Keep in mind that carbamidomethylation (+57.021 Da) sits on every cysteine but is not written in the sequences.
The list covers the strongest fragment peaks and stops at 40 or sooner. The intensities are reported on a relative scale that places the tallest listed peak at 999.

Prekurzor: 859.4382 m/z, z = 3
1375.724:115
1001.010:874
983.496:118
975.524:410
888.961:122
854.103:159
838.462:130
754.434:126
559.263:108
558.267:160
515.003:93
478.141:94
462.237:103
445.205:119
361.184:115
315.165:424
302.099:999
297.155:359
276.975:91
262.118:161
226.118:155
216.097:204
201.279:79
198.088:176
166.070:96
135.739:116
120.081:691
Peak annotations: y19^2 (1001.010); imm. F (120.081); b3 (315.165); y9 (975.524); b3-H2O (297.155); b2 (216.097); b2-H2O (198.088); internal FN (262.118); b5-H2O (558.267); internal PQ (226.118); y8 (838.462); b4-NH3 (445.205); y13 (1375.724); internal VFN (361.184); b4 (462.237)
Candidate: QSVFNPQGETITDAIHSLGFSTVK
Match confidence: fairly confident
Other contenders: none found
Modified residues: none | Intensity explained: 66% | Bonds covered: 7 of 23 | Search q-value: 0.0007 | From protein: Phosphoribosylformylglycinamidine synthase subunit PurS (purS, A0A3S6QN35) | Residues: 12-35 | Precursor neutral mass: 2575.293 Da | Order not fixed by the main ion series: Q1-S2, P6-I11, T12-I15, S17-K24

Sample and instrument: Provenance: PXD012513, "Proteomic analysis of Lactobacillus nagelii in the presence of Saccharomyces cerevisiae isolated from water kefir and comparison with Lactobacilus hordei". Conditions of this sample: organism: Liquorilactobacillus hordei; strain: TMW 1.1822; material: whole culture cells; treatment: none (single culture); time: 10 hour; medium: water kefir medium. Digestion enzyme: trypsin. Recorded with HCD fragmentation (instrument: Q Exactive HF).